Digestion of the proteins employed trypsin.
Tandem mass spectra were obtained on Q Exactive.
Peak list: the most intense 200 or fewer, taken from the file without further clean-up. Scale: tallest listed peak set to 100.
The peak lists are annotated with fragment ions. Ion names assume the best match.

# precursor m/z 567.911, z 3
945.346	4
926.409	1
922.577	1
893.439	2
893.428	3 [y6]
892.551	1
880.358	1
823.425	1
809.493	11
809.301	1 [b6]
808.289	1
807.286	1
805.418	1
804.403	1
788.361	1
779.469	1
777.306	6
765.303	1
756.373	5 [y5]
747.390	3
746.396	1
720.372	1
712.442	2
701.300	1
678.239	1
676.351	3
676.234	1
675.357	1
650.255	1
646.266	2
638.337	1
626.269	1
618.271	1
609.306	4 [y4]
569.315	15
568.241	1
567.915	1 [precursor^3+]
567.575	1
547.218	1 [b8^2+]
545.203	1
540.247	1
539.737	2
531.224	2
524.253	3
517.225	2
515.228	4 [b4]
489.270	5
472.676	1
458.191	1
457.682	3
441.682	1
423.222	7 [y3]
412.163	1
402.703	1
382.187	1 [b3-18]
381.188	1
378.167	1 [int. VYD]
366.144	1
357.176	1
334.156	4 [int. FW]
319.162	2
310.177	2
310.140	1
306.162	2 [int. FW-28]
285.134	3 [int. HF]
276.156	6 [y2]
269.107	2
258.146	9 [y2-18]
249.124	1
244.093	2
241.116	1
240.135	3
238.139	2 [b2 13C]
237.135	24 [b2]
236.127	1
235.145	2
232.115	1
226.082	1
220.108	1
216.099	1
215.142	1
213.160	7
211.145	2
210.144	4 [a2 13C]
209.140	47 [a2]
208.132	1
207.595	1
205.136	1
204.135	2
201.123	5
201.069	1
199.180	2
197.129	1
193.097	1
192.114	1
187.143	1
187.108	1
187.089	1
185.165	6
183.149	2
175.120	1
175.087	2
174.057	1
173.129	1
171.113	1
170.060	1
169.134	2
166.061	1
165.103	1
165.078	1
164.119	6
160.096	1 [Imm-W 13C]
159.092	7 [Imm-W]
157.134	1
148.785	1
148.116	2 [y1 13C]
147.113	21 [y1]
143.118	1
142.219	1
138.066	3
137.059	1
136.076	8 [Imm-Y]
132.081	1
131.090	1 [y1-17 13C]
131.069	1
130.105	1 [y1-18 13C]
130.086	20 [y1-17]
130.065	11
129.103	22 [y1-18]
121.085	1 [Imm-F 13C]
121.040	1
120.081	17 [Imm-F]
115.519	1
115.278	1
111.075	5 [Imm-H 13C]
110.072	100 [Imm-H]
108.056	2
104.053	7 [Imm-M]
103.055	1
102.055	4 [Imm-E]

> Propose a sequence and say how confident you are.
HVYDM(ox)M(ox)HFWFEK (prob. 0.99)

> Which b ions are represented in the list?
b2, b4, b6 and b8.

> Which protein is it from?
Trehalose-6-phosphate hydrolase (treA, P39795), residues 184 to 195.

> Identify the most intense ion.
Assignment for m/z 110.072: Imm-H, i.e. the immonium ion of histidine.